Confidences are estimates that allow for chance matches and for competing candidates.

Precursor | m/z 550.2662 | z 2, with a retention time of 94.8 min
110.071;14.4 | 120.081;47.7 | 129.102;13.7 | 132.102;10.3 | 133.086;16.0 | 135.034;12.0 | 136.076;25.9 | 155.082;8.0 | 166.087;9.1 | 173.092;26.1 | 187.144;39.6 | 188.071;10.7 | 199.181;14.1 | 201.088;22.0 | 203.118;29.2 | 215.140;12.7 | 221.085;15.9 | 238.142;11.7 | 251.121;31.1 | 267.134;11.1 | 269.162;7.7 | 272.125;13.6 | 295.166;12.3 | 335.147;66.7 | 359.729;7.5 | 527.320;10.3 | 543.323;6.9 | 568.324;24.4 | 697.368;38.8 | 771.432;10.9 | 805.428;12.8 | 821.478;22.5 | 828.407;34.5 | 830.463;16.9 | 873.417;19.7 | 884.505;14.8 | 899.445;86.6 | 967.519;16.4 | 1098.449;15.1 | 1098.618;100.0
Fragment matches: 166.087 = y1 | 568.324 = y4 | 697.368 = y5 | 828.407 = y6 | 899.445 = y7 | 201.088 = b2 | 272.125 = b3 | 173.092 = a2 | 120.081 = immonium F
Top hit: AEAMEVRFF (0.99)
Mods: none | Chemical formula: C50H74N12O14S | Calculated monoisotopic mass: 1098.5168 Da | Precursor mass error: +0.9 ppm | Explained intensity: 33% | Cleavages seen: 5 of 8 | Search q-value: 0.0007

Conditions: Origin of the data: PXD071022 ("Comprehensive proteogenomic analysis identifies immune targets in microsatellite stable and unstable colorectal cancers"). Species of origin: Homo sapiens. Experimental condition: material: primary tumor tissue (colon); clinical group: colorectal adenocarcinoma; extract: HLA class I peptides (W6/32 immunoprecipitation). Digestion protocol: none (no protease). Measurements were performed with Orbitrap Ascend as the instrument.